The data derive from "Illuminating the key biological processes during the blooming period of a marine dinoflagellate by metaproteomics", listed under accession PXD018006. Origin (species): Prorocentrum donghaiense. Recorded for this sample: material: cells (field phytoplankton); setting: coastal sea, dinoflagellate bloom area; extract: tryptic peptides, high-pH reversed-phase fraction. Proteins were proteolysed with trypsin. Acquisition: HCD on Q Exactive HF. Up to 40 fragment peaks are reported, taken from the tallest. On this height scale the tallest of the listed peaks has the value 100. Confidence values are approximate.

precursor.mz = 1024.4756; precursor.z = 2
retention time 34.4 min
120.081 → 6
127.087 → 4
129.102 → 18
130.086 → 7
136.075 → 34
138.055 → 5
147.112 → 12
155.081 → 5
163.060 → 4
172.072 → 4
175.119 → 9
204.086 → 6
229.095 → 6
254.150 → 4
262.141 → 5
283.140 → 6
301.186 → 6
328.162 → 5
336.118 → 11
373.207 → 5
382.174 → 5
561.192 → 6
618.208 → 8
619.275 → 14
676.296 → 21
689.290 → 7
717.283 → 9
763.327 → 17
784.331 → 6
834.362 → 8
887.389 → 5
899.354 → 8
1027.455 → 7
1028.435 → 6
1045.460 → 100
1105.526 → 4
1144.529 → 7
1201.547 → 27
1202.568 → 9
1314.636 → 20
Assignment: GDYANGGVLGVPNASGPMEDK
Probability: 99%
Modified residues: none | Monoisotopic mass: 2046.9317 Da | Explained intensity: 82% | Backbone bonds with an ion: 11 of 20 | Order not fixed by the main ion series: G1-Y3, A4-V8, P12-N13, P17-E19
Fragment assignments: y1 +K (147.112); y2 +D (262.141); y5 +PME (619.275); y6 +G (676.296); y7 +S (763.327); y8 +A (834.362); y10 +PN (1045.460); y11 +V (1144.529); y12 +G (1201.547); y13 +L (1314.636); b3 +GDY (336.118); y1-H2O (129.102); y1-NH3 (130.086); y10-H2O (1027.455); y10-NH3 (1028.435); b6-NH3 (561.192); b7-NH3 (618.208); b8-NH3 (717.283); b10-NH3 (887.389); int GP-CO (127.087); int GP (155.081); int NG (172.072); int NGG (229.095); int GVP (254.150); int PNA (283.140); int NGGV (328.162); Imm-Y (136.075)